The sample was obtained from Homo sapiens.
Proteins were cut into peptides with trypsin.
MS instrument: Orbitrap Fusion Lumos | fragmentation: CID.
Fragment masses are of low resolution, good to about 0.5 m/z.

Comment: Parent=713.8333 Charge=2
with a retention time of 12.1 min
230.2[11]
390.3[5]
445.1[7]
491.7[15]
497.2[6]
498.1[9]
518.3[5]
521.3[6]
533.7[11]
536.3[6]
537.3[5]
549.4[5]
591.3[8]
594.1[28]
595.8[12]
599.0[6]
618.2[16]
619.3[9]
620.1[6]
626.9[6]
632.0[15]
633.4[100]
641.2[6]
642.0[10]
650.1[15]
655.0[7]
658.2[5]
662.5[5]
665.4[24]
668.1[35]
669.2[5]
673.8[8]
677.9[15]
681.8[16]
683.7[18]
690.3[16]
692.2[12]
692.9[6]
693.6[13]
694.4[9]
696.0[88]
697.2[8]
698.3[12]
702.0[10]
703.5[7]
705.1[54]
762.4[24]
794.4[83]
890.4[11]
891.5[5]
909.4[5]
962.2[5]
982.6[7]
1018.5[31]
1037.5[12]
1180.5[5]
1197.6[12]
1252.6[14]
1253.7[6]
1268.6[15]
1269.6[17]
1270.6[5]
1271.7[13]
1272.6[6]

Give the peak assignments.
* 390.3 = b1
* 518.3 = b2
* 633.4 = b3
* 665.4 = y5
* 705.1 = p-H2O++
* 762.4 = b4
* 794.4 = y6
* 890.4 = b5
* 909.4 = y7
* 1018.5 = b6
* 1037.5 = y8
* 1252.6 = b8
* 1253.7 = b8 isotope

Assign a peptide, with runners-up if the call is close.
(tmt)-C(cam)QDEQQYAR - 0.99